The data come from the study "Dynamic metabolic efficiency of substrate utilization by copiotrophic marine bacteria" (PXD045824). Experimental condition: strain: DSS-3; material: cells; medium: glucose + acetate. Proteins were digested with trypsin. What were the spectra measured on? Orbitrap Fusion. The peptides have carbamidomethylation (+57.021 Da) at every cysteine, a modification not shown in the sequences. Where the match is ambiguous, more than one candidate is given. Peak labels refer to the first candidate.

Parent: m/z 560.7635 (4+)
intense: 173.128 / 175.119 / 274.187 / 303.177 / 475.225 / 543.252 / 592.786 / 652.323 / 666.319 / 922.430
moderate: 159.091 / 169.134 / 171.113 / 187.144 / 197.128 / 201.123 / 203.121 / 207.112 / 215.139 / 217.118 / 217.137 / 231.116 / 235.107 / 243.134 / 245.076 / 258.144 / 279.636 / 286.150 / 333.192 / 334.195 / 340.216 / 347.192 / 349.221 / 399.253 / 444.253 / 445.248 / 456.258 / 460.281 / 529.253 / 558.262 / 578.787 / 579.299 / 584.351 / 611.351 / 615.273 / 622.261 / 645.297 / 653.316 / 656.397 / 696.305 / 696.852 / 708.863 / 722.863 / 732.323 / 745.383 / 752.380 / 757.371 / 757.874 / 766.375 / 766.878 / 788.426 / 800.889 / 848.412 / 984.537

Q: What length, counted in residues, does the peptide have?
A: 19 residues.

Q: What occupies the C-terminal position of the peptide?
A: Arginine (R).

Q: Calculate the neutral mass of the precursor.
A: Subtract 1.00728 from the m/z and multiply the result by 4: 2239.025 Da.

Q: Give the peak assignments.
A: 175.119 [y1 +R]; 303.177 [y2 +Q]; 475.225 [y4 +GD]; 622.261 [y5 +M[Oxidation]]; 615.273 [b5]; 543.252 [b9^2]; 592.786 [b10^2 +V]; 666.319 [b11^2 +F]; 722.863 [b12^2 +L]; 766.375 [b13^2 +S]; 286.150 [y2-NH3]; 558.262 [y5-CH4SO]; 645.297 [y6-CH4SO]; 732.323 [y7-CH4SO]; 757.371 [b13-H2O^2]; 800.889 [b14-H2O^2]; 201.123 [a2]; 757.874 [b13-H2O^2 M+1]; 766.878 [b13^2 M+1]

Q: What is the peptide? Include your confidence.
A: {"DLDRDGRQEVFLSSM[Oxidation]GDQR": 0.99}
Further peaks fit a co-eluting peptide: RIADKLGAEAPVIAEK, 3+, precursor 560.99. Ions: 347.192 [y3]; 456.258 [b4]; 584.351 [b5]; 656.397 [y6]; 984.537 [y10]